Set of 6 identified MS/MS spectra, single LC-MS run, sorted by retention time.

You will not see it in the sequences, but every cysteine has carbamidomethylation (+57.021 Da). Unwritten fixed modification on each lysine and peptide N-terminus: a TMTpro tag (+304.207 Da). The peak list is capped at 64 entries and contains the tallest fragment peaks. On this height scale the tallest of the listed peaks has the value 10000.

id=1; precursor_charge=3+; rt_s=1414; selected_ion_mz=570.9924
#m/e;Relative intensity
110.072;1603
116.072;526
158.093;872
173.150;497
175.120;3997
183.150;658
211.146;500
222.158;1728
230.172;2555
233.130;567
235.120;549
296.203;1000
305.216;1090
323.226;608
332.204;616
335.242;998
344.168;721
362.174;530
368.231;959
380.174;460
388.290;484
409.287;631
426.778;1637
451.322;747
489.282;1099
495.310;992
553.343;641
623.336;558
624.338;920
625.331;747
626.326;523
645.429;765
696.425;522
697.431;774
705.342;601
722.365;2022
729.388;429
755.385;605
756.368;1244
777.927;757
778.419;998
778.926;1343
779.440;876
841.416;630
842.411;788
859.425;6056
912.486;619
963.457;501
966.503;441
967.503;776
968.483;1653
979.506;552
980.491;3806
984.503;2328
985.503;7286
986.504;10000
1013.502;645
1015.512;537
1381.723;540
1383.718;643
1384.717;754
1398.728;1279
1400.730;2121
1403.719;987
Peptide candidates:
1) KDHPYTWR (confidence 90%)
Peak assignments: 110.072 -> immonium H, 158.093 -> y(1)-NH3, 175.120 -> y(1), 305.216 -> cleaved tag, 362.174 -> internal PYT, 426.778 -> b(2)++, 495.310 -> b(3)++, 705.342 -> y(5)-NH3, 722.365 -> y(5), 841.416 -> y(6)-H2O, 859.425 -> y(6)

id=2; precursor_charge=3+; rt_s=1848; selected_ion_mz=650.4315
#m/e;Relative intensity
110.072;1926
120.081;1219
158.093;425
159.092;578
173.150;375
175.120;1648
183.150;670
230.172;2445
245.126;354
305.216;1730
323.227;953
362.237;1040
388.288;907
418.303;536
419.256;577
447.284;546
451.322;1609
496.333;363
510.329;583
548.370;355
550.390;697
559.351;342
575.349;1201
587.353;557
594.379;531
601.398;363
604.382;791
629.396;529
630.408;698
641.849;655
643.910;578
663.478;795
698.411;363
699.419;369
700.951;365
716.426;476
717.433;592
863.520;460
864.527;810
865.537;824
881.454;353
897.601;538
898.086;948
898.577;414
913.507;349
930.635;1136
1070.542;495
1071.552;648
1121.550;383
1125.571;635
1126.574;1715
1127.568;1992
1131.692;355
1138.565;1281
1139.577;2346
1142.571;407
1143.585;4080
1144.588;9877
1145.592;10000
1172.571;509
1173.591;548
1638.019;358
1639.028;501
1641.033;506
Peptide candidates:
1) GPQKPAVLVK (confidence 90%)
Peak assignments: 305.216 -> cleaved tag, 362.237 -> b(1), 451.322 -> y(1), 510.329 -> b(4)++, 550.390 -> y(2), 559.351 -> a(3), 587.353 -> b(3), 594.379 -> b(6)++, 643.910 -> b(7)++, 663.478 -> y(3), 930.635 -> y(6)

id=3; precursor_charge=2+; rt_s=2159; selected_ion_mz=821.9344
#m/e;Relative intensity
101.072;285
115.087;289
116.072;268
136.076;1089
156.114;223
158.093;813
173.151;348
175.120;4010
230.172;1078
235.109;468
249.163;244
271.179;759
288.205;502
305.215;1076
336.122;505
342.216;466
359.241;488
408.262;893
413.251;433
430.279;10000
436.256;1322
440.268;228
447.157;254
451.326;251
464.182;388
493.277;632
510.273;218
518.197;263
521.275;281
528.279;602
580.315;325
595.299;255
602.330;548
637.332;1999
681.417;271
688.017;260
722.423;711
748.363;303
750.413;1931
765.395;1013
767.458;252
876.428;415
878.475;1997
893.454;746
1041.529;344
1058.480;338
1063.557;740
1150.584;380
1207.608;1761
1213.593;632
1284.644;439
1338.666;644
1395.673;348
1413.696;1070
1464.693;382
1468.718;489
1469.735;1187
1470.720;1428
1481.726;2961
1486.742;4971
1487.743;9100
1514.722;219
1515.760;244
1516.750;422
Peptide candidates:
1) MGSGIQYGDAALR (confidence 99%)
Peak assignments: 101.072 -> immonium Q, 136.076 -> immonium Y, 158.093 -> y(1)-NH3, 175.120 -> y(1), 271.179 -> y(2)-NH3, 288.205 -> y(2), 305.215 -> cleaved tag, 336.122 -> internal YGD, 342.216 -> y(3)-NH3, 359.241 -> y(3), 408.262 -> a(1), 413.251 -> y(4)-NH3, 430.279 -> y(4), 436.256 -> b(1), 464.182 -> internal QYGD, 493.277 -> b(2), 528.279 -> y(5)-NH3, 580.315 -> b(3), 595.299 -> y(12)-H2O++, 602.330 -> y(6), 637.332 -> b(4), 722.423 -> a(5), 748.363 -> y(7)-NH3, 750.413 -> b(5), 765.395 -> y(7), 876.428 -> y(8)-NH3, 878.475 -> b(6), 893.454 -> y(8), 1041.529 -> b(7), 1063.557 -> y(10), 1150.584 -> y(11), 1207.608 -> y(12), 1213.593 -> b(9), 1284.644 -> b(10)

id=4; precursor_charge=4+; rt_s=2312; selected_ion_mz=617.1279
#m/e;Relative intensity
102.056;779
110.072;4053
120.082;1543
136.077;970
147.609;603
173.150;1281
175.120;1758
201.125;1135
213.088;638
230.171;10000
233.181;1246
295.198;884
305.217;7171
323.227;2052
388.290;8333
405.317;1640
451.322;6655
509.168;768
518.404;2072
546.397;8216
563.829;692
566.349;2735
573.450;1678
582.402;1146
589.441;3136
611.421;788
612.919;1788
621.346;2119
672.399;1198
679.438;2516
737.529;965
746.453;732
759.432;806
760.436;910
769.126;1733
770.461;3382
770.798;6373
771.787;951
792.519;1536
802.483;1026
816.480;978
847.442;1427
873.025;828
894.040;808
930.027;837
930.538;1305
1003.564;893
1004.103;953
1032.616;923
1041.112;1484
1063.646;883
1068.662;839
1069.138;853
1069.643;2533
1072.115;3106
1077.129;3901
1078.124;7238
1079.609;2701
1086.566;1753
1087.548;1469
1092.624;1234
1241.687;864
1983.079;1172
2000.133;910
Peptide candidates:
1) KEEMDKLLDK (confidence 99%)
Peak assignments: 102.056 -> immonium E, 305.217 -> cleaved tag, 451.322 -> y(1), 563.829 -> b(4)++, 566.349 -> y(2), 612.919 -> y(5)++, 621.346 -> b(5)++, 672.399 -> b(9)+++, 679.438 -> y(3), 737.529 -> b(1), 792.519 -> y(4), 894.040 -> b(7)++, 1241.687 -> b(5)

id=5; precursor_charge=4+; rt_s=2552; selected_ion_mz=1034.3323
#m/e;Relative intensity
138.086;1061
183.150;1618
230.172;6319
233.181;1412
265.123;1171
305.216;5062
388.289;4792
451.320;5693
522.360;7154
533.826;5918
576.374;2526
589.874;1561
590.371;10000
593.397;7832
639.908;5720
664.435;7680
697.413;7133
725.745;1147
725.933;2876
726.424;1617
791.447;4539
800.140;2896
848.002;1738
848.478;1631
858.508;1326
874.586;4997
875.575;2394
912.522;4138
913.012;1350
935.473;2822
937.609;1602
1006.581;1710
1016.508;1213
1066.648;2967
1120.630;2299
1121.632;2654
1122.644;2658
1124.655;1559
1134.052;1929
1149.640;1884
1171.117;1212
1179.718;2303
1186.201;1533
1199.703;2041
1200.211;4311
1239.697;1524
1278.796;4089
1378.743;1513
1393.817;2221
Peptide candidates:
1) KAEEIVNGMIEAAKPVYTQDCPLAAAK (confidence 90%)
Peak assignments: 305.216 -> cleaved tag, 451.320 -> y(1), 522.360 -> y(2), 533.826 -> b(4)++, 576.374 -> y(3)-NH3, 590.371 -> b(5)++, 593.397 -> y(3), 639.908 -> b(6)++, 664.435 -> y(4), 874.586 -> y(6), 937.609 -> b(3), 1066.648 -> b(4), 1149.640 -> y(8), 1179.718 -> b(5), 1278.796 -> b(6), 1378.743 -> y(10)

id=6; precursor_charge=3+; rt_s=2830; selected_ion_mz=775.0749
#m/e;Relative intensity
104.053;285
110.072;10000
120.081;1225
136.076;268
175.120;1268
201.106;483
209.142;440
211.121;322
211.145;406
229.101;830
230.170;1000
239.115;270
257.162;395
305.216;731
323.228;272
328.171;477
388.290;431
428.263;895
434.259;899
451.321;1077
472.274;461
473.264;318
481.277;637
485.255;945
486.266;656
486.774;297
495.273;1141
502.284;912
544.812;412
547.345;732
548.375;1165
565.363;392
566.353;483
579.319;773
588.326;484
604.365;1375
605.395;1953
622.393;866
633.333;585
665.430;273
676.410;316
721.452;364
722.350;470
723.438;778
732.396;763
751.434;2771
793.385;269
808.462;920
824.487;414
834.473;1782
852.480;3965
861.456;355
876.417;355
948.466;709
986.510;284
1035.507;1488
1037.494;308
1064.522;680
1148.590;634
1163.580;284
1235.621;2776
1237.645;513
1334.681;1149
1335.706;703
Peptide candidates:
1) ELGFTHVSLSSEVMPMVR (confidence 99%)
Peak assignments: 104.053 -> immonium M, 110.072 -> immonium H, 120.081 -> immonium F, 175.120 -> y(1), 201.106 -> internal MP-CO, 211.121 -> internal TH-CO, 229.101 -> internal MP, 239.115 -> internal TH, 257.162 -> y(2)-NH3, 305.216 -> cleaved tag, 328.171 -> internal VMP, 434.259 -> b(1), 485.255 -> y(4)-NH3, 486.266 -> b(6)-H2O++, 495.273 -> b(6)++, 502.284 -> y(4), 544.812 -> b(7)++, 547.345 -> b(2), 579.319 -> b(8)-H2O++, 588.326 -> b(8)++, 604.365 -> b(3), 633.333 -> y(5), 723.438 -> a(4), 732.396 -> y(6), 751.434 -> b(4), 824.487 -> a(5), 834.473 -> b(5)-H2O, 852.480 -> b(5), 948.466 -> y(8), 1035.507 -> y(9), 1148.590 -> y(10), 1235.621 -> y(11), 1334.681 -> y(12)
Likely co-fragmented peptide: ACADATLSQITNNIDPVGR, 3+, precursor 774.07. Ions: 428.263 -> y(4), 722.350 -> b(4), 793.385 -> b(5), 1335.706 -> b(10)

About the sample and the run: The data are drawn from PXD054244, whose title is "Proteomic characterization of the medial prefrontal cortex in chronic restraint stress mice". Species sampled: Mus musculus. The sample: material: medial prefrontal cortex. Digestion was done with trypsin. MS/MS acquired on Orbitrap Fusion Lumos.